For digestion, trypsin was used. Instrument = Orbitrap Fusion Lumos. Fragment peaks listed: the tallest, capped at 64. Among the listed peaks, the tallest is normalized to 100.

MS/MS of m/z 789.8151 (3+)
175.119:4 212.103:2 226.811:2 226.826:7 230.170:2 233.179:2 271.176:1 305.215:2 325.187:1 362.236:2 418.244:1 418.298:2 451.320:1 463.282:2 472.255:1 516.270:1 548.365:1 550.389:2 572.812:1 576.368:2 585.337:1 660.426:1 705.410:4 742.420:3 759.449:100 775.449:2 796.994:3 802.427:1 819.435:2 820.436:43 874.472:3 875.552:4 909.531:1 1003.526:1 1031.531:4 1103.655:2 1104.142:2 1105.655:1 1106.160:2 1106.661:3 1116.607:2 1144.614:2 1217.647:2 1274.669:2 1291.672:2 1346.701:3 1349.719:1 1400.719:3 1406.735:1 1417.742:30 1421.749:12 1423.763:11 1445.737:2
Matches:
1. [+304.2071]-ILEN[+0.9840]GEVK[+304.2071]PLDVK[+304.2071] (confidence 0.75)
2. something else (confidence 0.25)
Matched peaks: 451.320 y1, 550.389 y2, 875.552 y5, 796.994 y9^2, 418.298 b1, 660.426 b3, 775.449 b4, 909.531 b11^2, 305.215 cleaved tag